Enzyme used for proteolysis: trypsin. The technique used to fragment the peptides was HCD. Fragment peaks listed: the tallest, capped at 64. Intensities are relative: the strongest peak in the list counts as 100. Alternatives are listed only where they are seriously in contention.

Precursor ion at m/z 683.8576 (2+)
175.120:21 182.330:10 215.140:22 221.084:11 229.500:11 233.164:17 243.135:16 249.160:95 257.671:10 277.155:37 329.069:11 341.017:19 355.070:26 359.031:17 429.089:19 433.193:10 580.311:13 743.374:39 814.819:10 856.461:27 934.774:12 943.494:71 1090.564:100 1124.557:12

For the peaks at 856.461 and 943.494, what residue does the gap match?
Taking the difference yields 87.033, in agreement with serine (S), residue mass 87.032.

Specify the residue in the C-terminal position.
Arginine (R)

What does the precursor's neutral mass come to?
M = (m/z − 1.00728) × 2 = 1365.701 Da.

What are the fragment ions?
175.120 y1 +R; 580.311 y4 +EYI; 743.374 y5 +Y; 856.461 y6 +L; 943.494 y7 +S; 1090.564 y8 +F; 277.155 b2 +YL; 249.160 a2

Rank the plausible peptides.
#1 YLFSLYEYIR [0.99]

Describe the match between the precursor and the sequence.
Error +2.7 ppm vs. calculated m/z 683.8557.

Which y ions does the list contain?
y1, y4, y5, y6, y7 and y8.